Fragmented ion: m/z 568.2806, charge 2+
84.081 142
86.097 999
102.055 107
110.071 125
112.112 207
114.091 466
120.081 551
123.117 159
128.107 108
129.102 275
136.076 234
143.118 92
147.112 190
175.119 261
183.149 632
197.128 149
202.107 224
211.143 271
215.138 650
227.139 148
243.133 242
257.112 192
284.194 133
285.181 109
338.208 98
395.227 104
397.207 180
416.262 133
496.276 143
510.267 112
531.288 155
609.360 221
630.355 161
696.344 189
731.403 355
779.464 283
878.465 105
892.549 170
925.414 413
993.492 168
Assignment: (+26)-LAGGDWFTSR
Match probability: 35%
Next best: n/a
Matched peaks: y1 +R 175.119; y4 +FTS 510.267; y5 +W 696.344; y8 +GGD 925.414; b2 +(+26)-LA 211.143; a1 112.112; a2 183.149; Imm-L/I 86.097; Imm-F 120.081

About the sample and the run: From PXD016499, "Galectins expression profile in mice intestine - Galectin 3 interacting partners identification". The sample derives from Mus musculus. The peptides come from proteins digested with trypsin. The fragments were produced by HCD.